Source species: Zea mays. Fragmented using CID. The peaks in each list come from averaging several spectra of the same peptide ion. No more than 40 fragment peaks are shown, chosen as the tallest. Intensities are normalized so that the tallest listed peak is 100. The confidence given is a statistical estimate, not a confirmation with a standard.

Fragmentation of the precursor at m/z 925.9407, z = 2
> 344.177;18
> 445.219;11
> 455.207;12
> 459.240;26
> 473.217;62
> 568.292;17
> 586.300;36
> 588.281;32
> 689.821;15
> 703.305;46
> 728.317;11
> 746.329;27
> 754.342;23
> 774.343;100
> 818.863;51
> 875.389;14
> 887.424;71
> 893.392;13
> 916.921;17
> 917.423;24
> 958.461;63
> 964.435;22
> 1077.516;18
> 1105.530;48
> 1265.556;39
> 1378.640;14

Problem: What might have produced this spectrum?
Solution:
- TIEELC[+57.0215]FALADEHFR (confident, 99%)

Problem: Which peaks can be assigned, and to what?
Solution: 344.18 b3; 445.22 a4; 455.21 b4-H2O; 459.24 y3; 473.22 b4; 568.29 b5-H2O; 586.30 b5; 588.28 y4; 689.82 y11 2+; 703.31 y5; 728.32 b6-H2O; 746.33 b6; 754.34 y12 2+; 774.34 y6; 818.86 y13 2+; 887.42 y7; 893.39 b7; 916.92 precursor-H2O 2+; 917.42 precursor-NH3 2+; 958.46 y8; 964.44 b8; 1077.52 b9; 1105.53 y9; 1265.56 y10; 1378.64 y11